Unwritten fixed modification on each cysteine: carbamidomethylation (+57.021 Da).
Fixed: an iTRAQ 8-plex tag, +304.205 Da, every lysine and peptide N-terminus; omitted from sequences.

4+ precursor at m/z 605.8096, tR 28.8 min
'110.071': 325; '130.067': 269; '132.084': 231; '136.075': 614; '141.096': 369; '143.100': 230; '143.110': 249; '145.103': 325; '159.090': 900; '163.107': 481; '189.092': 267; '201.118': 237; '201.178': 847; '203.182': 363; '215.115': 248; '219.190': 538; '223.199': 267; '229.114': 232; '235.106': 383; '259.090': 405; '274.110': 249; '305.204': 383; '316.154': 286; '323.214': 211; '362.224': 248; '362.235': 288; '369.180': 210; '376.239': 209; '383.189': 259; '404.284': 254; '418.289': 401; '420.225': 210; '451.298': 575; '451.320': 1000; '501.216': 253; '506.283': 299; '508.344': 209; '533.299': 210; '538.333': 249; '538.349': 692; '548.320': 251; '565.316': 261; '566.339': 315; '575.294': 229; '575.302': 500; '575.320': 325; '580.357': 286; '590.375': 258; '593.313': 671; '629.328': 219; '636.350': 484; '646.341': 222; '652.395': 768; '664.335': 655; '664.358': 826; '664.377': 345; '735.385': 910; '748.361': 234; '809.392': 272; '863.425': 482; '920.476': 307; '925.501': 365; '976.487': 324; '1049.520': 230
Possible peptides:
- GSGSAAQGEVSFLSWNSK, confident
Calculated monoisotopic mass: 2419.2593 Da; Explained intensity: 34%; Bonds covered: 11 of 17; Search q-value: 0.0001; Stretches of unproven order: S2-G3, Q7-G8, V10-L13, S14-W15
Peak assignments: 451.320 [y1] | 735.385 [b6] | 159.090 [Imm-W] | 664.358 [b5] | 652.395 [y3] | 538.349 [y2] | 593.313 [b4] | 575.302 [b4-H2O] | 925.501 [y5] | 920.476 [b8] | 506.283 [b3] | 362.235 [b1] | 316.154 [internal-EVS] | 1049.520 [b9] | 646.341 [b5-H2O]

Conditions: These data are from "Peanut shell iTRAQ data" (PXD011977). Source species: Arachis hypogaea. Conditions of this sample: run type: fraction series; material: shell; extract: high-pH reversed-phase peptide fraction; itraq channels: mixed treatment conditions. Proteolysis: trypsin. Analysis was carried out on TripleTOF 5600.